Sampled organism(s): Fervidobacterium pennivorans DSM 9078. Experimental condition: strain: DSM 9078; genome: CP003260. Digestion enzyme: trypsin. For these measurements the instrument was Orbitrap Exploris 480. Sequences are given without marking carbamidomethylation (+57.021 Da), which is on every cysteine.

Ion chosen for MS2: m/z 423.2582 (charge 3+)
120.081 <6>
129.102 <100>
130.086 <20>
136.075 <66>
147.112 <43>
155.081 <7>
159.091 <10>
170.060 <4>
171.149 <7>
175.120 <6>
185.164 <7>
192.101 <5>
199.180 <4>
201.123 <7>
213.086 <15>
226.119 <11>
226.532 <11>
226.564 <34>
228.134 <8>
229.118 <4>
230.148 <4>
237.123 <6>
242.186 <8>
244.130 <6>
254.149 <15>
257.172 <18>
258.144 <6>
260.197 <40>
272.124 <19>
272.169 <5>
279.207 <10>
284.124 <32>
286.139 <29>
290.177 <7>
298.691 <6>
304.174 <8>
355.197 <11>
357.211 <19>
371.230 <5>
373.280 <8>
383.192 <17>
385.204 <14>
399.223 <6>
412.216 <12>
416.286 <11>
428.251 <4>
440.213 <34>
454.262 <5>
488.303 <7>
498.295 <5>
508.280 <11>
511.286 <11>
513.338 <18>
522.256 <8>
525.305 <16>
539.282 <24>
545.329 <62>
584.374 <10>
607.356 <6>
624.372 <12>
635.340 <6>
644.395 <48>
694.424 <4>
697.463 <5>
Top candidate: IKPDAVVGDIIK
Match confidence: 99%
Not ruled out: nothing close
Modifications: none
Theoretical neutral mass: 1266.7547 Da
Intensity explained: 55%
Protein: Transcription termination/antitermination protein NusA (nusA, H9UC04)
Organism: Fervidobacterium pennivorans
Observed mass: 1266.753 Da
Order not shown by the fragments: I1-K2, P3-D4
Interpreted peaks: y1-H2O 129.10, y1-NH3 130.09, y1 147.11, b2 242.19, b5-H2O++ 254.15, y2 260.20, VGD internal 272.12, PDA internal 284.12, DAV internal 286.14, b6-NH3++ 304.17, y3 373.28, PDAV internal 383.19, GDII internal 399.22, KPDA internal 412.22, b4 454.26, y4 488.30, b5-NH3 508.28, b5 525.31, PDAVVG internal 539.28, y5 545.33, b6 624.37, y6 644.40